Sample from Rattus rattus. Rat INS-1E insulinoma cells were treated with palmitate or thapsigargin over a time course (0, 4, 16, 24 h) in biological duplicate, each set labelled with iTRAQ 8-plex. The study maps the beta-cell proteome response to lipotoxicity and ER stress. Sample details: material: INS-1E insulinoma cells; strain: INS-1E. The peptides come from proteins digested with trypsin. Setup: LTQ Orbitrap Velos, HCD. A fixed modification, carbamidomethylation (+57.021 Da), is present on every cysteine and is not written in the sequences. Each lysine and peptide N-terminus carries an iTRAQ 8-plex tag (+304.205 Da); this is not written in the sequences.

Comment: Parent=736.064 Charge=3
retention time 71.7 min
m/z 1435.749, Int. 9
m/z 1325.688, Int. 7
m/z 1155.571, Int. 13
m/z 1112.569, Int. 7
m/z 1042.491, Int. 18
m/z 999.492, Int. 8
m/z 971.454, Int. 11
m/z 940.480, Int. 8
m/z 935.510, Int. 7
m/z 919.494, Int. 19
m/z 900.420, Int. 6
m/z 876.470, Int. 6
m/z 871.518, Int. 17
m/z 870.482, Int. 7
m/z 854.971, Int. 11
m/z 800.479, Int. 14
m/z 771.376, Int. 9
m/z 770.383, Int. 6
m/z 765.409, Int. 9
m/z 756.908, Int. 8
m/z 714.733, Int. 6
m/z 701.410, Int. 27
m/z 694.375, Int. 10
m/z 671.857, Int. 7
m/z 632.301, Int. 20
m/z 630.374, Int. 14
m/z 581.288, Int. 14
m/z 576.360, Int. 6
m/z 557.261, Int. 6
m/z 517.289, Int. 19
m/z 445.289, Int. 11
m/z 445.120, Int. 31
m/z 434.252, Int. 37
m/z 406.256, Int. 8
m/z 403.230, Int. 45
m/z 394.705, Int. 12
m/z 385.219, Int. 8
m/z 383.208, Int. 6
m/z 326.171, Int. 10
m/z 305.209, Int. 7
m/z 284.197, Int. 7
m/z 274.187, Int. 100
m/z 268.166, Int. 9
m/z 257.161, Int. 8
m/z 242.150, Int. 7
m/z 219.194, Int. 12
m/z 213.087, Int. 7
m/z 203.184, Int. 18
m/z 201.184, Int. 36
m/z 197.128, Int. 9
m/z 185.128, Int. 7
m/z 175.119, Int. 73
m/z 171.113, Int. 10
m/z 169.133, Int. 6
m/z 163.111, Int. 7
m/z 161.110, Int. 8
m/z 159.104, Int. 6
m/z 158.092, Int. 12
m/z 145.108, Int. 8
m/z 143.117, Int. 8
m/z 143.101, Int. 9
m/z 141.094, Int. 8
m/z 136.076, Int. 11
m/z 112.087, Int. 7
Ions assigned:
y1 +R: 175.119
y2 +V: 274.187
y3 +E: 403.230
y6 +GGD: 632.301
y7^2 +R: 394.705
y13^2: 671.857
y15^2 +AV: 756.908
b1 +E: 434.252
b2 +M[+15.9949]: 581.288
b3 +L: 694.375
b4 +A: 765.409
b6 +VA: 935.510
y1-NH3: 158.092
y2-NH3: 257.161
y3-H2O: 385.219
y5-H2O: 557.261
y7-H2O: 770.383
y7-NH3: 771.376
y8-NH3: 900.420
y9-NH3: 971.454
y10-NH3: 1042.491
y11-NH3: 1155.571
y13-NH3: 1325.688
b2-CH4SO: 517.289
b3-CH4SO: 630.374
b4-CH4SO: 701.410
b5-CH4SO: 800.479
b6-CH4SO: 871.518
a1: 406.256
parent-CH4SO^3: 714.733
internal AV-CO: 143.117
internal AV: 171.113
internal LA: 185.128
internal AVA: 242.150
internal LAV: 284.197
imm(R-NH3): 112.087
tag ion: 305.209
Ranking:
  EM[+15.9949]LAVAVLAAERGGDEVR 0.99
Mods: oxidation on M2
Formula: C86[13C]7H160N27[15N]O31S
Matched intensity: 67%
Bonds covered: 11 of 17
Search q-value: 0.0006